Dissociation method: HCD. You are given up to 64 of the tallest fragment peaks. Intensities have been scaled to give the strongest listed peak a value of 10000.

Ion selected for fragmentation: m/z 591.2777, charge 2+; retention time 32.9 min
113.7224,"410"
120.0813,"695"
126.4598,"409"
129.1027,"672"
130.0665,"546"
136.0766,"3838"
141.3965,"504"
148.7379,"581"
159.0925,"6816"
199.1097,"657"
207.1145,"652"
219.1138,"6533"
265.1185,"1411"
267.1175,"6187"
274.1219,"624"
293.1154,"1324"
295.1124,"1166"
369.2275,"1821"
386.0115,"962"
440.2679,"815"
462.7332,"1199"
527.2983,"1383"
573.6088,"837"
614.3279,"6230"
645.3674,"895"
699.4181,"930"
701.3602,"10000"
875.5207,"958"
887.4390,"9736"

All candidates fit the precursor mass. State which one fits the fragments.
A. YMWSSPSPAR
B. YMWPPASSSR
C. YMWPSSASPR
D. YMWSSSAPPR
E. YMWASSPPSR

Candidate D, YMWSSSAPPR. Matches (b and y ions) = 5 for A, 3 for B, 3 for C, 7 for D and 3 for E.

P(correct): 0.99
Fragment ions: 701.36 y7, 887.44 y8, 159.09 Imm-W, 614.33 y6, 267.12 a2, 136.08 Imm-Y, 369.23 y3, 527.30 y5, 295.11 b2, 440.27 y4, 274.12 internal WS